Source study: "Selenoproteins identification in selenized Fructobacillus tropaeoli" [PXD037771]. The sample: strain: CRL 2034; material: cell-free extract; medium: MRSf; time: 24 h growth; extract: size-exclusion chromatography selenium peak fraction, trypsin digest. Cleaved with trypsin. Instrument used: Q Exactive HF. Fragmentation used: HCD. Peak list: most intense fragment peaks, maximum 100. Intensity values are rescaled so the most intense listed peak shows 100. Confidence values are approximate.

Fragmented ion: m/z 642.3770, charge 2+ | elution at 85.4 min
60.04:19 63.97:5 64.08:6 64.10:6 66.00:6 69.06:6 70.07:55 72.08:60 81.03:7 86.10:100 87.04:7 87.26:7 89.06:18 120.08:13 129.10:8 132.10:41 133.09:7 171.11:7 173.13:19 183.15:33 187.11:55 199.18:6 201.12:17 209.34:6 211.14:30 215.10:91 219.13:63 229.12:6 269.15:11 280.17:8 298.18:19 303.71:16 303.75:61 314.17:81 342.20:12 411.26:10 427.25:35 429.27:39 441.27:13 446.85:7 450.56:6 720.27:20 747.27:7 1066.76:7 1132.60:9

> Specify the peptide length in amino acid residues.
The peptide is 12 residues long.

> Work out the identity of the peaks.
y_1 at 132.10; y_2 at 219.13; y_4 at 429.27; b_2 at 215.10; b_3 at 314.17; b_4 at 427.25; y_2-18 at 201.12; y_4-18 at 411.26; a_2 at 187.11; internal-PL-28 at 183.15; internal-PL at 211.14; internal-LD at 229.12; internal-VTP-18 at 280.17; internal-VTP at 298.18; internal-LLD at 342.20; internal-VLLD at 441.27; imm S at 60.04; imm P at 70.07; imm V at 72.08; imm L/I at 86.10

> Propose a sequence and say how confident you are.
DVVLLDVTPLSL [confident]

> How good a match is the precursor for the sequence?
Theory gives m/z 642.3765; the error is then +0.8 ppm.

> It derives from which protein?
Chaperone protein DnaK (dnaK, A0ABN9YJH5), residues 359 to 370.

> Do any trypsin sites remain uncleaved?
No missed sites.